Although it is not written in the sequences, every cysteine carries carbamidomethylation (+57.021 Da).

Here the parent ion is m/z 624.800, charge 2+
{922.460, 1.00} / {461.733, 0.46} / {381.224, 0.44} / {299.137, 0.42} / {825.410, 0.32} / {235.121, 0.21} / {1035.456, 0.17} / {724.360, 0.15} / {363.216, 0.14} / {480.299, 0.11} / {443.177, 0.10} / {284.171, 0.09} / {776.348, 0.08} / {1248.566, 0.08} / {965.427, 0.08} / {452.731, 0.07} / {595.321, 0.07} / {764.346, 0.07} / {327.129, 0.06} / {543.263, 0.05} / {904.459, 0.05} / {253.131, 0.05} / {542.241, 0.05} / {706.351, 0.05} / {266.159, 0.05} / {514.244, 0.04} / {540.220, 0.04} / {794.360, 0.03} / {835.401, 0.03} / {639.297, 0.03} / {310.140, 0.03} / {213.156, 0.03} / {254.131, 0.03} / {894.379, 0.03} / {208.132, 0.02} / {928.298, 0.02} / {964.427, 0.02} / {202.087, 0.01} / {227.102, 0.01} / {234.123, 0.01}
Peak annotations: 284.171 [y2] | 381.224 [y3] | 480.299 [y4] | 595.321 [y5] | 724.360 [y6] | 825.410 [y7] | 922.460 [y8] | 461.733 [y8²⁺] | 543.263 [y9²⁺] | 327.129 [b2] | 965.427 [b8] | 266.159 [y2-H2O] | 363.216 [y3-H2O] | 706.351 [y6-H2O] | 904.459 [y8-H2O] | 452.731 [y8-H2O²⁺] | 299.137 [a2] | 235.121 [internal PH] | 443.177 [internal PTED] | 542.241 [internal PTEDV] | 639.297 [internal PTEDVP]
Putative IDs:
#1 YYPTEDVPHK	99%
PTMs: none | Chemical formula: C58H81N13O18 | Theoretical neutral mass: 1247.5823 Da | Intensity explained: 83% | Backbone bonds with an ion: 8 of 9 | Observed mass: 1247.585 Da | Residues whose order the peaks leave open: H9-K10

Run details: Sample from Oncorhynchus mykiss. Sample details: material: posterior intestinal mucosa; treatment: Yersinia ruckeri biotype 2 (A7959-11) bath exposure; time: 3 days post exposure; extract: FASP tryptic digest. Cleaved with trypsin. Instrument for these spectra: TripleTOF 5600.